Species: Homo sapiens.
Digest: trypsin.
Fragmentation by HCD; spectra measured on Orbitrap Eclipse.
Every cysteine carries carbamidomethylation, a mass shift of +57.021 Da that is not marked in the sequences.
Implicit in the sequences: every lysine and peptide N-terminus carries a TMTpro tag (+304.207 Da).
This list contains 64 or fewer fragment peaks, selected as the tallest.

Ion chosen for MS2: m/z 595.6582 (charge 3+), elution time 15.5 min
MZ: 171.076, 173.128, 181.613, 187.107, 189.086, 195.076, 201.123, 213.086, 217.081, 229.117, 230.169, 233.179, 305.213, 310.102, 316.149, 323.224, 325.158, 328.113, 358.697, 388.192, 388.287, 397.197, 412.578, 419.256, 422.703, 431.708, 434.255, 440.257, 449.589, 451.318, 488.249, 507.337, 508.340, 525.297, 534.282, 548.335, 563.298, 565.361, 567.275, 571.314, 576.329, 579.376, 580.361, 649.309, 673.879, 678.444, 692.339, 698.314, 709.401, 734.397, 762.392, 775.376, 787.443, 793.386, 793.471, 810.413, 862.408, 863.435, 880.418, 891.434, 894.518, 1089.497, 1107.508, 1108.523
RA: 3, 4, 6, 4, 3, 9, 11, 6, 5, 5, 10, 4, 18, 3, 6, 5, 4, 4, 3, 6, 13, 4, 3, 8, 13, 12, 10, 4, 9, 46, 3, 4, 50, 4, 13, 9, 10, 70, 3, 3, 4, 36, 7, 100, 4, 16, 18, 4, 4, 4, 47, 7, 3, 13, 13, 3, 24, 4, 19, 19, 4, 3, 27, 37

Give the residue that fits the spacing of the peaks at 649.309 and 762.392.
Between the peaks lies a gap of 113.083, matching leucine or isoleucine (L/I), for which the residue mass is 113.084.

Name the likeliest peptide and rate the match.
- NDDIETDINK, 0.90

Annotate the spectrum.
451.32 y1, 565.36 y2, 678.44 y3, 793.47 y4, 894.52 y5, 419.26 b1, 534.28 b2, 649.31 b3, 762.39 b4, 891.43 b5, 1107.51 b7, 548.34 y2-NH3, 1089.50 b7-H2O, 734.40 a4, 863.44 a5, 189.09 internal TD-CO, 201.12 internal DI-CO, 217.08 internal TD, 229.12 internal DI, 305.21 whole tag

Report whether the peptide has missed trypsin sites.
Zero.